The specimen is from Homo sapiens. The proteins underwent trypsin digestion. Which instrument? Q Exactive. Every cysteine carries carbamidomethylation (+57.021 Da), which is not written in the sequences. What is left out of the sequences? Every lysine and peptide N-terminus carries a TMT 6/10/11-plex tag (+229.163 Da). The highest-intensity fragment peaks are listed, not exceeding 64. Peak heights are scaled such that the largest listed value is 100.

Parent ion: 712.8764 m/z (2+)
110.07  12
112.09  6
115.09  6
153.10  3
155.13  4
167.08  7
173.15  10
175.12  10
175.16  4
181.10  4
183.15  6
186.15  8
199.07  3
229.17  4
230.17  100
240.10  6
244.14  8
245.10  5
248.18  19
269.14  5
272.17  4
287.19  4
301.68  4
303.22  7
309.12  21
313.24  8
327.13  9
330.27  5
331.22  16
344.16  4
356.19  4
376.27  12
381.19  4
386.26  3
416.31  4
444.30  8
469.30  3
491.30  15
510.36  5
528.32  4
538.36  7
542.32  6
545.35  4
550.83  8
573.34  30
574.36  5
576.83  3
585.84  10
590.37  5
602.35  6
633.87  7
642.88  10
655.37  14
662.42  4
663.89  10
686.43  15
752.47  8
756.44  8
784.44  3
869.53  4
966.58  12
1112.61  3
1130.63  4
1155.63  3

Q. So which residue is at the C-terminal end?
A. Arginine, i.e. R.

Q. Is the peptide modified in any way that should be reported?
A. Yes - phosphorylation on S9.

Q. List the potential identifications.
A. TIELPSGRS[Phospho]R - 0.95

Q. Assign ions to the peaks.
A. imm R-NH3 = 112.09, y1 = 175.12, tag ion = 230.17, y2-H3PO4 = 244.14, a1 = 303.22, b1 = 331.22, a2 = 416.31, b2 = 444.30, b8(2+) = 542.32, a3 = 545.35, b3 = 573.34, b9-H3PO4(2+) = 576.83, p-H3PO4(2+) = 663.89, b4 = 686.43